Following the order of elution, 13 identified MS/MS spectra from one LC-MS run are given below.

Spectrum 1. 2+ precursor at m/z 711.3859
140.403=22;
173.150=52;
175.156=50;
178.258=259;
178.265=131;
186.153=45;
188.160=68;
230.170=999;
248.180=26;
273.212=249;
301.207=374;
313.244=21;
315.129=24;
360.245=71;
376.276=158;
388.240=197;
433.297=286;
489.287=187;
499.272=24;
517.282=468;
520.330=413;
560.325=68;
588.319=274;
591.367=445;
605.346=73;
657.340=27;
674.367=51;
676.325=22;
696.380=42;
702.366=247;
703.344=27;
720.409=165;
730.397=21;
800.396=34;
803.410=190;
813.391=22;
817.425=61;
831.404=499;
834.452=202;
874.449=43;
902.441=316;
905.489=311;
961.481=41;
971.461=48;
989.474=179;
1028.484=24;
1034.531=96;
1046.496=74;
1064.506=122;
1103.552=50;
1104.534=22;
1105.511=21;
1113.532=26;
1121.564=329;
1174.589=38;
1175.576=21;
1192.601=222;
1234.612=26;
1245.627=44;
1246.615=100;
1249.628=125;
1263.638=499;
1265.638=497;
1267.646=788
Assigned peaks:
230.170 → tag ion
273.212 → a1+
301.207 → b1+
315.129 → internal EAN
360.245 → a2+
376.276 → y1+
388.240 → b2+
433.297 → y2+
489.287 → a3+
499.272 → b3-H2O+
517.282 → b3+
520.330 → y3+
560.325 → a4+
588.319 → b4+
591.367 → y4+
674.367 → a5+
702.366 → b5+
720.409 → y5+
803.410 → a6+
813.391 → b6-H2O+
817.425 → y6-NH3+
831.404 → b6+
834.452 → y6+
874.449 → a7+
902.441 → b7+
905.489 → y7+
961.481 → a8+
971.461 → b8-H2O+
989.474 → b8+
1028.484 → b9-H2O+
1034.531 → y8+
1046.496 → b9+
1103.552 → y9-H2O+
1104.534 → y9-NH3+
1121.564 → y9+
Peptide matches:
#1 [TMT6plex]-ASEANEASGK[TMT6plex] (confident)
Explained intensity: 68%
Order not fixed by the main ion series: none

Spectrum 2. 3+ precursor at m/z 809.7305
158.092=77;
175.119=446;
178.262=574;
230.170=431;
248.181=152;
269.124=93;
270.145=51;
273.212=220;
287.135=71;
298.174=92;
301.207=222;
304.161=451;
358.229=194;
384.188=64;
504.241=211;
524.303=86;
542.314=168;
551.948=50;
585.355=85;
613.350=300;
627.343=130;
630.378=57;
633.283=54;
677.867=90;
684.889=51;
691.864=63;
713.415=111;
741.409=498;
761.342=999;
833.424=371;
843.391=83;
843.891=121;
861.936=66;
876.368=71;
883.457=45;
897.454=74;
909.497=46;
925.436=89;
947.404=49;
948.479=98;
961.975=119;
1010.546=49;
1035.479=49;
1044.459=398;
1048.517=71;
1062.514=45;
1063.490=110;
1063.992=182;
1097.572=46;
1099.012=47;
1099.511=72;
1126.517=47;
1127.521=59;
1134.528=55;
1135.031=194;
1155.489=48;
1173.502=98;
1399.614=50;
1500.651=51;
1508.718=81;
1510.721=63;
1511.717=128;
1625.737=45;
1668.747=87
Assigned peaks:
158.092 → y1-NH3+
175.119 → y1+
230.170 → tag ion
270.145 → internal PAT
273.212 → a1+
287.135 → y2-NH3+
301.207 → b1+
304.161 → y2+
358.229 → b2+
384.188 → internal PSAQ
504.241 → y4+
524.303 → b4-H2O+
542.314 → b4+
585.355 → a5+
613.350 → b5+
627.343 → b11++
633.283 → y5+
691.864 → b12++
713.415 → a6+
741.409 → b6+
761.342 → y7+
833.424 → b15++
843.391 → y16++
843.891 → y16++ isotope
861.936 → b16++
876.368 → y8+
897.454 → b17++
909.497 → b8+
947.404 → y9+
961.975 → b18++
1010.546 → b9+
1044.459 → y10+
1063.490 → y21++
1063.992 → y21++ isotope
1097.572 → b10+
1155.489 → y11-H2O+
1173.502 → y11+
1399.614 → y13-NH3+
1500.651 → y14-NH3+
1668.747 → y16-NH3+
Peptide matches:
#1 [TMT6plex]-AGPSAQPATSREPADGAEAEER selected as M+1 (confident)
Explained intensity: 75%
Protein: RIKEN cDNA 5031439G07 gene (Kiaa0930, A0A8C2LE99)
Order not fixed by the main ion series: P3-S4, P7-A8, A19-E20

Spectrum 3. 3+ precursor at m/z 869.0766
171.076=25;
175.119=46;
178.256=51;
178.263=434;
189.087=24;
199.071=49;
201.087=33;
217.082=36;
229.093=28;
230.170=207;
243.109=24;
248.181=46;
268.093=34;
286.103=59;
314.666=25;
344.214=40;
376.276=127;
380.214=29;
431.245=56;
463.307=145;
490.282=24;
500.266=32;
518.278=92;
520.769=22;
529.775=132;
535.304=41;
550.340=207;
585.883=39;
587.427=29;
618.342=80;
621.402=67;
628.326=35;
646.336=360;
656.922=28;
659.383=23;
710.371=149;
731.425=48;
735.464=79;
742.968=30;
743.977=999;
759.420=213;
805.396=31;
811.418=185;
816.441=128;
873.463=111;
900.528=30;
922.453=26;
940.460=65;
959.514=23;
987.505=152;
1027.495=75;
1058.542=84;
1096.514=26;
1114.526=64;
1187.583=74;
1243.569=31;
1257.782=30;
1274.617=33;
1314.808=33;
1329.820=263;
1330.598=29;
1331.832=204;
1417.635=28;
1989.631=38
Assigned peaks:
189.087 → internal ES-CO
199.071 → internal ES-H2O
201.087 → internal AE
217.082 → internal ES
229.093 → internal GGN
230.170 → tag ion
243.109 → internal GNA
344.214 → b1+
376.276 → y1+
431.245 → b2+
463.307 → y2+
490.282 → a3+
500.266 → b3-H2O+
518.278 → b3+
550.340 → y3+
618.342 → a4+
628.326 → b4-H2O+
646.336 → b4+
710.371 → y4+
731.425 → a5+
759.420 → b5+
811.418 → y5+
816.441 → b6+
873.463 → b7+
922.453 → y6-H2O+
940.460 → y6+
959.514 → a8+
987.505 → b8+
1027.495 → y7+
1058.542 → b9+
1096.514 → y8-H2O+
1114.526 → y8+
1187.583 → b10+
1243.569 → y9+
1274.617 → b11+
1330.598 → y10+
1417.635 → y11+
Peptide matches:
#1 [TMT6plex]-NSSQLGGNAESSESSETC[Carbamidomethyl]SSK[TMT6plex] selected as M+1 (confident)
Explained intensity: 52%
Order not fixed by the main ion series: none

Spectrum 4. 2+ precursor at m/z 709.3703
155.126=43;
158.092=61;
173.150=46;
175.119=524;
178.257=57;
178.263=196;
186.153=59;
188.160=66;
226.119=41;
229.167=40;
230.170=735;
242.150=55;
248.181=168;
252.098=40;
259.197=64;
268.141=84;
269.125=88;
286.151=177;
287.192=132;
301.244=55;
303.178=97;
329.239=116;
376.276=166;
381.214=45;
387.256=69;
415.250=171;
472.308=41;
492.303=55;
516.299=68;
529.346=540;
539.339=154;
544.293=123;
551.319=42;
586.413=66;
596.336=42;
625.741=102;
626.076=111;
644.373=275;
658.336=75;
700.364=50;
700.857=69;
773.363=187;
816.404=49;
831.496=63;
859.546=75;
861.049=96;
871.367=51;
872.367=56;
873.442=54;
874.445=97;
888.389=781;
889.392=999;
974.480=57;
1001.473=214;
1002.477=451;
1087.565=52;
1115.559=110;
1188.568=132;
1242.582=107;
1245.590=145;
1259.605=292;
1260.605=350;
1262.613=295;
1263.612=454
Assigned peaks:
158.092 → y1-NH3+
175.119 → y1+
230.170 → tag ion
242.150 → internal IQ
259.197 → a1+
286.151 → y2-NH3+
287.192 → b1+
303.178 → y2+
387.256 → a2+
415.250 → b2+
516.299 → a3+
529.346 → y4+
544.293 → b3+
644.373 → y5+
658.336 → b4+
773.363 → b5+
871.367 → b6-NH3+
872.367 → b6-NH3+ isotope
873.442 → y7+
874.445 → y7+ isotope
888.389 → b6+
889.392 → b6+ isotope
1001.473 → b7+
1002.477 → y8+
Peptide matches:
#1 [TMT6plex]-GQENDDLIQR selected as M+1 (confident)
Explained intensity: 58%
Order not fixed by the main ion series: none

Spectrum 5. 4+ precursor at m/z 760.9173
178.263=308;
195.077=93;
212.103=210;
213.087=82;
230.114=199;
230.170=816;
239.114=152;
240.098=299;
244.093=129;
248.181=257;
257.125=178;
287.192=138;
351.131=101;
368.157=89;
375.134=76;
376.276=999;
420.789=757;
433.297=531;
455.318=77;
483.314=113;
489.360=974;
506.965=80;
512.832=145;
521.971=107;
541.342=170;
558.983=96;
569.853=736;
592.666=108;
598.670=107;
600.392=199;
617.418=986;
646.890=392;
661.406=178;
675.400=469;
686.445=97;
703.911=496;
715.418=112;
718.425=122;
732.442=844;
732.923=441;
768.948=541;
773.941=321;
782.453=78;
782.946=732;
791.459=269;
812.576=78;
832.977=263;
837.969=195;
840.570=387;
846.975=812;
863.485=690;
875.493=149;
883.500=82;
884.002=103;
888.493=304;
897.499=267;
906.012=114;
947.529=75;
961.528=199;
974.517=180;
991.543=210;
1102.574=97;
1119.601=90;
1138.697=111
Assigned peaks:
212.103 → internal GGP
230.114 → internal TQ
230.170 → tag ion
244.093 → internal N[Deamidated]Q
257.125 → internal QQ
287.192 → b1+
375.134 → internal QMN[Deamidated]
376.276 → y1+
420.789 → b4++
455.318 → a3+
483.314 → b3+
489.360 → y2+
512.832 → b6++
541.342 → b7++
569.853 → b8++
600.392 → y3-NH3+
617.418 → y3+
646.890 → b10++
675.400 → b11++
703.911 → b12++
715.418 → y4-NH3+
732.442 → y4+
773.941 → b14-H2O++
782.946 → b14++
812.576 → a4+
837.969 → b15-H2O++
840.570 → b4+
846.975 → b15++
863.485 → y5+
888.493 → b16-H2O++
897.499 → b16++
961.528 → b17++
974.517 → y6-NH3+
991.543 → y6+
1102.574 → y7-NH3+
1119.601 → y7+
1138.697 → b8+
Peptide matches:
#1 [TMT6plex]-GPVK[TMT6plex]PSGGPGGGGTQTQQQMN[Deamidated]QLK[TMT6plex] (confident)
Explained intensity: 74%
Protein: Probable ATP-dependent RNA helicase DDX6 (Ddx6, G3I5T3)
Order not fixed by the main ion series: P2-V3, P5-S6, P9-G10, G13-T14

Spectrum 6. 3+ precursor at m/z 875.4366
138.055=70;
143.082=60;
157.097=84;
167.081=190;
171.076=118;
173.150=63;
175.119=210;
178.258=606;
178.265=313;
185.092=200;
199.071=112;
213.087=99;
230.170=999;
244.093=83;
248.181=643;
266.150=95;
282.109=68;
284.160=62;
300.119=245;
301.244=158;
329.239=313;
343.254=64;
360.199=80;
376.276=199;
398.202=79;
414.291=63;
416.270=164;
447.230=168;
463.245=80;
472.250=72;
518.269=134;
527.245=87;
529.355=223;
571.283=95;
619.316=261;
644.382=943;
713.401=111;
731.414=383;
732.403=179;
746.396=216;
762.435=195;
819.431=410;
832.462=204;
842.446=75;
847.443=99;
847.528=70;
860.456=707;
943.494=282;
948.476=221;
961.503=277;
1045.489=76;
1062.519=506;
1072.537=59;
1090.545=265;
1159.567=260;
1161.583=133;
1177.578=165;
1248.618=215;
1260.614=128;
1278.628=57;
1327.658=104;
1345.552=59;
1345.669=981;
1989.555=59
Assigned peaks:
157.097 → internal PS-CO
167.081 → internal PS-H2O
175.119 → y1+
185.092 → internal PS
230.170 → tag ion
244.093 → internal NE
266.150 → internal PSV-H2O
284.160 → internal PSV
301.244 → a1+
329.239 → b1+
360.199 → y3+
398.202 → internal PSVN
416.270 → b2+
447.230 → y4+
518.269 → y5+
527.245 → internal PSVNE
529.355 → b3+
619.316 → y6+
644.382 → b4+
713.401 → b5-H2O+
731.414 → b5+
732.403 → y7+
819.431 → y8+
832.462 → a6+
842.446 → b6-H2O+
860.456 → b6+
943.494 → b7-H2O+
948.476 → y9+
961.503 → b7+
1045.489 → y10-NH3+
1062.519 → y10+
1072.537 → b8-H2O+
1090.545 → b8+
1159.567 → b9-H2O+
1161.583 → y11+
1177.578 → b9+
1248.618 → y12+
1260.614 → b10-H2O+
1278.628 → b10+
1327.658 → y13-H2O+
1345.669 → y13+
Peptide matches:
#1 [TMT6plex]-VSIDSETESTPSVNESITASGQR selected as M+1 (confident)
Explained intensity: 74%
Order not fixed by the main ion series: G21-Q22

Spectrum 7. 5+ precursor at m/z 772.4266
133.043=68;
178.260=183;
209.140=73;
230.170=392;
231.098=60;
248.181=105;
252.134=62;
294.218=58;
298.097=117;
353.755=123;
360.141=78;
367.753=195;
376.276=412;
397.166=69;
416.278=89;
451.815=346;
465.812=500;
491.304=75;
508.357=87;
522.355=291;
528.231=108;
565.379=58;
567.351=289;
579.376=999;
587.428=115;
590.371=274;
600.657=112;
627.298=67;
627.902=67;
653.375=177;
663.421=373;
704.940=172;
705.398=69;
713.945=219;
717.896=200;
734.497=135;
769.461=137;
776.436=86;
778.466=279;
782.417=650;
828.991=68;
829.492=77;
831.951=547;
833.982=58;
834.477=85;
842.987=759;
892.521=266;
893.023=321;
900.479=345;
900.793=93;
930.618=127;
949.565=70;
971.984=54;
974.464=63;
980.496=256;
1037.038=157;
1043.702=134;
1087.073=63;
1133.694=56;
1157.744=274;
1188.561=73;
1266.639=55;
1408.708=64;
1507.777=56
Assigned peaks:
133.043 → C(cam) immonium
230.170 → tag ion
231.098 → internal TE
294.218 → b1++
298.097 → internal C[Carbamidomethyl]H
360.141 → internal TEE
367.753 → b2++
376.276 → y1+
397.166 → internal C[Carbamidomethyl]HV
416.278 → b3++
465.812 → b4++
491.304 → y2+
522.355 → b5++
528.231 → internal PATEE
567.351 → y6++
579.376 → b6++
587.428 → b1+
590.371 → y3+
600.657 → y12+++
627.298 → internal PATEEV
627.902 → b7++
653.375 → y8++
663.421 → b8++
704.940 → b9-H2O++
705.398 → y4+
713.945 → b9++
717.896 → y9++
734.497 → b2+
769.461 → b10-H2O++
776.436 → y5+
778.466 → b10++
782.417 → y10++
831.951 → y11++
833.982 → b11-H2O++
834.477 → b11-NH3++
842.987 → b11++
892.521 → b12++
893.023 → b12++ isotope
900.479 → y12++
930.618 → b4+
971.984 → y13-NH3++
980.496 → y13++
1037.038 → y14++
1043.702 → b5+
1133.694 → y6+
1157.744 → b6+
Peptide matches:
#1 [TMT6plex]-K[TMT6plex]FPVINPATEEVIC[Carbamidomethyl]HVEEGDK[TMT6plex]ADVDK[TMT6plex] selected as M+2 (confident)
Explained intensity: 86%
Order not fixed by the main ion series: G19-D20

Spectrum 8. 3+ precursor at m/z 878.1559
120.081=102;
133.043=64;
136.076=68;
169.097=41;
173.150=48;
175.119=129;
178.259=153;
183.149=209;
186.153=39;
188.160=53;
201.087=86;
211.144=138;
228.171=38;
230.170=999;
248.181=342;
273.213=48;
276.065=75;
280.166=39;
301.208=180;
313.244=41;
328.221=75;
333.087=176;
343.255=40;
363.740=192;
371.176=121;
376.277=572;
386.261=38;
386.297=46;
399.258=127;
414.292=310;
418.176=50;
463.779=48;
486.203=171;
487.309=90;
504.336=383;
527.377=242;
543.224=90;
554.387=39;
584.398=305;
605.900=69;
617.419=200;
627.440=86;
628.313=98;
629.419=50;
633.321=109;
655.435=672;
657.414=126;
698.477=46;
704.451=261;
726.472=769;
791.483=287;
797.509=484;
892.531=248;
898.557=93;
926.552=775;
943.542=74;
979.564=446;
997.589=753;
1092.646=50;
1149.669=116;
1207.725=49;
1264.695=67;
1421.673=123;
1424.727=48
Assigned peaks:
133.043 → C(cam) immonium
169.097 → internal AP
183.149 → internal PL-CO
201.087 → internal AE
211.144 → internal PL
230.170 → tag ion
273.213 → a1+
276.065 → internal C[Carbamidomethyl]D
301.208 → b1+
333.087 → internal C[Carbamidomethyl]DG
371.176 → internal PLC[Carbamidomethyl]
376.277 → y1+
386.297 → a2+
414.292 → b2+
486.203 → internal PLC[Carbamidomethyl]D
487.309 → y2-NH3+
504.336 → y2+
527.377 → b3+
543.224 → internal PLC[Carbamidomethyl]DG
584.398 → b4+
617.419 → y3+
627.440 → a5+
655.435 → b5+
698.477 → a6+
704.451 → y4+
726.472 → b6+
791.483 → y5+
797.509 → b7+
892.531 → y6+
898.557 → a8+
926.552 → b8+
979.564 → y7+
997.589 → b9+
1092.646 → y8+
1149.669 → y9+
1207.725 → b11+
1264.695 → y10+
1424.727 → y11+
Peptide matches:
#1 [TMT6plex]-AILGAAAEAPLC[Carbamidomethyl]DGLSTSSLQK[TMT6plex] selected as M+1 (confident)
Explained intensity: 81%
Order not fixed by the main ion series: P10-L11

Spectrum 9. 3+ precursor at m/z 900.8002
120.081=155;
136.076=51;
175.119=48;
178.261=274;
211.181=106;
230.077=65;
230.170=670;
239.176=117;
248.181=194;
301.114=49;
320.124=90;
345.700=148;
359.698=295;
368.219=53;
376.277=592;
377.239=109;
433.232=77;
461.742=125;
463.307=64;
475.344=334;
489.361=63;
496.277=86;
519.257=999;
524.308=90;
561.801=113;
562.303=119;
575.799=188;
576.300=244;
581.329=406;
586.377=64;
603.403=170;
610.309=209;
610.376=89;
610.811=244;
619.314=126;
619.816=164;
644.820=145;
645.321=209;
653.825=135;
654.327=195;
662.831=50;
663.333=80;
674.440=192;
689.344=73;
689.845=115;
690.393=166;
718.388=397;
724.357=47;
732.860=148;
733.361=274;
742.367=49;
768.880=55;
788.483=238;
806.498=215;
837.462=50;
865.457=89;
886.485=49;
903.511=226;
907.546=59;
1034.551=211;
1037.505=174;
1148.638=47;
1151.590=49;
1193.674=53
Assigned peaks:
120.081 → F immonium
230.077 → internal N[Deamidated]N
230.170 → tag ion
301.114 → internal N[Deamidated]NA
320.124 → internal FGD
359.698 → b4++
376.277 → y1+
377.239 → b1+
433.232 → b5++
461.742 → b6++
475.344 → y2+
519.257 → b7++
524.308 → b2+
575.799 → b8++
576.300 → b8++ isotope
581.329 → b3+
586.377 → y3-NH3+
603.403 → y3+
610.309 → b9-H2O++
610.811 → b9-H2O++ isotope
619.314 → b9++
619.816 → b9++ isotope
653.825 → b10-H2O++
654.327 → b10-H2O++ isotope
662.831 → b10++
663.333 → b10++ isotope
674.440 → y4+
689.344 → b11-H2O++
689.845 → b11-H2O++ isotope
690.393 → a4+
718.388 → b4+
732.860 → b12-H2O++
788.483 → y5+
837.462 → a5+
865.457 → b5+
886.485 → y6-NH3+
903.511 → y6+
1034.551 → y7+
1037.505 → b7+
Peptide matches:
#1 [TMT6plex]-FFGHFGDLSSASAIMN[Deamidated]NAQVK[TMT6plex] (fairly confident)
#2 [TMT6plex]-FFGHFGDLSSASAIMNN[Deamidated]AQVK[TMT6plex] (doubtful)
Explained intensity: 75%
Order not fixed by the main ion series: A11-I14

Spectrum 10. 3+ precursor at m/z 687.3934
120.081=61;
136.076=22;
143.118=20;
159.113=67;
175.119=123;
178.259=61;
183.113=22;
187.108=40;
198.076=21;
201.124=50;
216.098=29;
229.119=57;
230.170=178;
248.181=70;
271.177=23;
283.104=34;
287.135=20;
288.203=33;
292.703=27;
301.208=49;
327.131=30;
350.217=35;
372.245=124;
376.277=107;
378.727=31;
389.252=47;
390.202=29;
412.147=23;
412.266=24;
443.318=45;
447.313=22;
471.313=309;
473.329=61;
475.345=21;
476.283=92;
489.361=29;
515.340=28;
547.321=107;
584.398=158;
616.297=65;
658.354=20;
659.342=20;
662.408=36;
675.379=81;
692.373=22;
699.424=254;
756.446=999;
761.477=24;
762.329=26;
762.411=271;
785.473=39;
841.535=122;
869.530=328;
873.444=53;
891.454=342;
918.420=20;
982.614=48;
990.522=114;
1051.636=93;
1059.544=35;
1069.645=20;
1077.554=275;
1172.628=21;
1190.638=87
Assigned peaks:
159.113 → internal SV-CO
175.119 → y1+
183.113 → internal LS-H2O
187.108 → internal SV
201.124 → internal LS
216.098 → internal SQ
229.119 → internal LD
230.170 → tag ion
271.177 → y2-NH3+
287.135 → internal SQA
288.203 → y2+
301.208 → b1+
372.245 → b2+
389.252 → y3+
443.318 → a3+
471.313 → b3+
476.283 → y4+
547.321 → y5+
584.398 → b4+
658.354 → y6-NH3+
675.379 → y6+
699.424 → b5+
756.446 → b6+
762.411 → y7+
841.535 → a7+
869.530 → b7+
873.444 → y8-H2O+
891.454 → y8+
982.614 → b8+
990.522 → y9+
1051.636 → b9-H2O+
1059.544 → y10-H2O+
1069.645 → b9+
1077.554 → y10+
1172.628 → y11-H2O+
1190.638 → y11+
Peptide matches:
#1 [TMT6plex]-AAVLDGILSVESQASTIR selected as M+1 (confident)
Explained intensity: 82%
Protein: AT hook containing transcription factor 1 (Ahctf1, A0A8C2MCJ9)
Order not fixed by the main ion series: none

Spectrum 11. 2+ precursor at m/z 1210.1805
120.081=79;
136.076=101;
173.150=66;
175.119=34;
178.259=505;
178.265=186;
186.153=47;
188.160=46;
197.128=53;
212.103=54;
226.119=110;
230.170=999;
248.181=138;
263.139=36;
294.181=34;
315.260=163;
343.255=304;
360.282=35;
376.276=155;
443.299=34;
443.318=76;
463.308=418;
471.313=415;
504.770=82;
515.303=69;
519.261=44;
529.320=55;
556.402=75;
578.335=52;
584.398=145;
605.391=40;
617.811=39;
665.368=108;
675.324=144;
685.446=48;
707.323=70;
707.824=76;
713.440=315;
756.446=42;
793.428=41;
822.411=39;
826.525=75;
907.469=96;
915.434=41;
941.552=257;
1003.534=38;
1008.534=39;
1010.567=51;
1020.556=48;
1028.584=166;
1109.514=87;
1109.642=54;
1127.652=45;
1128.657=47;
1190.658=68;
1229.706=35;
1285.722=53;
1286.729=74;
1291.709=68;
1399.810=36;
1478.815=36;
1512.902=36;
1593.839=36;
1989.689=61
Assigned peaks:
230.170 → tag ion
315.260 → a1+
343.255 → b1+
376.276 → y1+
443.318 → a2+
463.308 → y2+
471.313 → b2+
556.402 → a3+
578.335 → y3+
584.398 → b3+
665.368 → y4+
685.446 → a4+
713.440 → b4+
793.428 → y5+
826.525 → b5+
907.469 → y6+
941.552 → b6+
1003.534 → y7-NH3+
1010.567 → b7-H2O+
1020.556 → y7+
1028.584 → b7+
1109.642 → b8-H2O+
1127.652 → b8+
1128.657 → b8+ isotope
1190.658 → y9+
1285.722 → b10+
1286.729 → b10+ isotope
1291.709 → y10+
Peptide matches:
#1 [TMT6plex]-LQLELDSVTGLLNQSDSK[TMT6plex] selected as M+1 (confident)
Explained intensity: 63%
Order not fixed by the main ion series: none

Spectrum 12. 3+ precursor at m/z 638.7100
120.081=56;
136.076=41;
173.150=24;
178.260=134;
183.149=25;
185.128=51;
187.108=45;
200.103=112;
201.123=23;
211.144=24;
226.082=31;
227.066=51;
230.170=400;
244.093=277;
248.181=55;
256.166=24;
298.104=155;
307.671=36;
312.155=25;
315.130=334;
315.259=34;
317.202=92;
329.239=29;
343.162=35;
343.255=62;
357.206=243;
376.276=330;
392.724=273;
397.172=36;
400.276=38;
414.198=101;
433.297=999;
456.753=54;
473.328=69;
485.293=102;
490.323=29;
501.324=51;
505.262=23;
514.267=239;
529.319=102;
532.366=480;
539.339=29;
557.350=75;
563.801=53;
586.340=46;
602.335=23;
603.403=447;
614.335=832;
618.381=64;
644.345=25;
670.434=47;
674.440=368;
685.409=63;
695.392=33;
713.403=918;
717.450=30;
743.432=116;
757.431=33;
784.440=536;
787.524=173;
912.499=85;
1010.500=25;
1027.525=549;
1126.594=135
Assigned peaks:
185.128 → internal LA
200.103 → internal AQ
230.170 → tag ion
244.093 → internal QD
256.166 → internal LAA
315.130 → internal AQD
317.202 → b1+
343.162 → internal QDV
376.276 → y1+
414.198 → internal VAQD
433.297 → y2+
485.293 → b3+
532.366 → y3+
586.340 → a4+
603.403 → y4+
614.335 → b4+
674.440 → y5+
685.409 → a5+
695.392 → b5-H2O+
713.403 → b5+
784.440 → b6+
787.524 → y6+
912.499 → b7+
1010.500 → b8-NH3+
1027.525 → b8+
1126.594 → b9+
Peptide matches:
#1 [TMT6plex]-SPAEVAQDVLAAVGK[TMT6plex] selected as M+1 (confident)
Explained intensity: 75%
Order not fixed by the main ion series: P2-A3

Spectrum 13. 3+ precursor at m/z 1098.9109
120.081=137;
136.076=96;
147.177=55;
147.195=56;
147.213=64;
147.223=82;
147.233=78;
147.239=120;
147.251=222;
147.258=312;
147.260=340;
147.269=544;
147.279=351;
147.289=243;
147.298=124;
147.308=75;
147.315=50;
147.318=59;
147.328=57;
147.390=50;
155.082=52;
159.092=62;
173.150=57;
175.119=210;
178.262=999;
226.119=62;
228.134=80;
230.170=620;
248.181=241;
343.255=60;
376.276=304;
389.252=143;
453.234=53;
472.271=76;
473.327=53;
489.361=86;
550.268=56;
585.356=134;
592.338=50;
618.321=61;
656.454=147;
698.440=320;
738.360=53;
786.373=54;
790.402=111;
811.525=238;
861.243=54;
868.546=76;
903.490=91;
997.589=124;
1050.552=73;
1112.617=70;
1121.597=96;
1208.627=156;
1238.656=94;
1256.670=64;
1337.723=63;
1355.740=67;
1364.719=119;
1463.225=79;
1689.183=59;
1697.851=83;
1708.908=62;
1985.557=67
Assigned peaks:
120.081 → F immonium
175.119 → y1+
230.170 → tag ion
389.252 → y3+
472.271 → b3+
585.356 → b4+
618.321 → y6+
698.440 → b5+
790.402 → y8+
811.525 → b6+
868.546 → b7+
903.490 → y9+
997.589 → b8+
1050.552 → y10+
1112.617 → b9+
1121.597 → y11+
1208.627 → y12+
1238.656 → b11-H2O+
1256.670 → b11+
1337.723 → b12-H2O+
1355.740 → b12+
1364.719 → y14+
1697.851 → y17+
Peptide matches:
#1 [TMT6plex]-AGNILLGEDGSVQIADFGVSAFLATGGDITR selected as M+1 (fairly confident)
#2 [TMT6plex]-AGNILLGEDGSVQ[Deamidated]IADFGVSAFLATGGDITR (doubtful)
Explained intensity: 36%
Order not fixed by the main ion series: A1-N3, G10-S11, Q13-I14, A15-F17, G18-V19, A24-T25, G26-D28, I29-T30

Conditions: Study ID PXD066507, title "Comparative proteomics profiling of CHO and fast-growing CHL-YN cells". The sample derives from Cricetulus griseus. Sample details: tmt channels: CHO-K1-IgG cells, CHL-YN-IgG cells, lung tissue (triplicates); fraction: 12. The digestion used trypsin. MS instrument: Orbitrap Fusion Lumos | fragmentation: HCD.